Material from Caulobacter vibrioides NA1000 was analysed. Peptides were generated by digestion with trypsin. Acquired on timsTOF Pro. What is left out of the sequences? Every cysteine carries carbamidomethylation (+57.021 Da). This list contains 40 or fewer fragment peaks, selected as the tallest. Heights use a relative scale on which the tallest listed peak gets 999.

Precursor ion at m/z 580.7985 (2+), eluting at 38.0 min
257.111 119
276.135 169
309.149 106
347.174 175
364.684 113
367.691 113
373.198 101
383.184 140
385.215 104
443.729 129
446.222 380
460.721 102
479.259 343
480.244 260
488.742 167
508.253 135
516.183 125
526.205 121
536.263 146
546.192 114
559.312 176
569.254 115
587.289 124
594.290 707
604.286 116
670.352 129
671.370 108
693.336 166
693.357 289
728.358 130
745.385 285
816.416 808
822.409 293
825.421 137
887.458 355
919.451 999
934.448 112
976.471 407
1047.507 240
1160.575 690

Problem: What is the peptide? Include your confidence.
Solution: IAGPEVDANFK
Est. probability: 99%

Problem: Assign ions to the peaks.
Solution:
| m/z | ion |
|---|---|
| 479.26 | y4 |
| 594.29 | y5 |
| 693.36 | y6 |
| 822.41 | y7 |
| 919.45 | y8 |
| 976.47 | y9 |
| 488.74 | y9^2 |
| 1047.51 | y10 |

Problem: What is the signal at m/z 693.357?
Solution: m/z 693.357 is identified as y6, representing the last 6 residues (VDANFK), charge 1+.

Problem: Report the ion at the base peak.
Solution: Ion y8 is the peak at m/z 919.451: the last 8 residues (PEVDANFK), charge 1+.